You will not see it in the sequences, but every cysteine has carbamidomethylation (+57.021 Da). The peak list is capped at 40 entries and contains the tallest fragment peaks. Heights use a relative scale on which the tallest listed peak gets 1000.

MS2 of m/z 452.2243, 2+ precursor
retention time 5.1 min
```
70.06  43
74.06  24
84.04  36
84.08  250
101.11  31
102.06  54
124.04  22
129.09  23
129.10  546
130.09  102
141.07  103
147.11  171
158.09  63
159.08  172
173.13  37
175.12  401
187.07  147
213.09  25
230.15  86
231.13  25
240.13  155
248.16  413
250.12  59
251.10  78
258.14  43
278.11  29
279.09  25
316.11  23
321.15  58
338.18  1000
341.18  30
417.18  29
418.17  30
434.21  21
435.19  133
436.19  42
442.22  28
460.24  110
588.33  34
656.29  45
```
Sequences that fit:
* GEEKPDTK	99%
Modifications: none; Elemental formula: C37H62N10O16; Mass error: -0.5 ppm; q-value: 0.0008; Protein match: Protein CASC3 (CASC3, O15234); Taxon: Homo sapiens; Measured neutral mass: 902.434 Da
Fragment matches:
```
70.06  43 (imm. P)
74.06  24 (imm. T)
84.04  36 (imm. E-H2O)
84.08  250 (imm. K-NH3)
101.11  31 (imm. K)
102.06  54 (imm. E)
124.04  22 (unknown)
129.09  23 (unknown)
129.10  546 (y1-H2O)
130.09  102 (y1-NH3)
141.07  103 (unknown)
147.11  171 (y1)
158.09  63 (unknown)
159.08  172 (a2)
173.13  37 (unknown)
175.12  401 (unknown)
187.07  147 (b2)
213.09  25 (unknown)
230.15  86 (y2-H2O)
231.13  25 (y2-NH3)
240.13  155 (unknown)
248.16  413 (y2)
250.12  59 (unknown)
251.10  78 (unknown)
258.14  43 (unknown)
278.11  29 (unknown)
279.09  25 (unknown)
316.11  23 (b3)
321.15  58 (unknown)
338.18  1000 (unknown)
341.18  30 (KPD internal)
417.18  29 (unknown)
418.17  30 (unknown)
434.21  21 (unknown)
435.19  133 (unknown)
436.19  42 (unknown)
442.22  28 (y4-H2O)
460.24  110 (y4)
588.33  34 (y5)
656.29  45 (b6)
```

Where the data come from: Species listed for the study: Caenorhabditis elegans and Homo sapiens. Digested with trypsin. How were the spectra acquired? On Q Exactive HF, using HCD.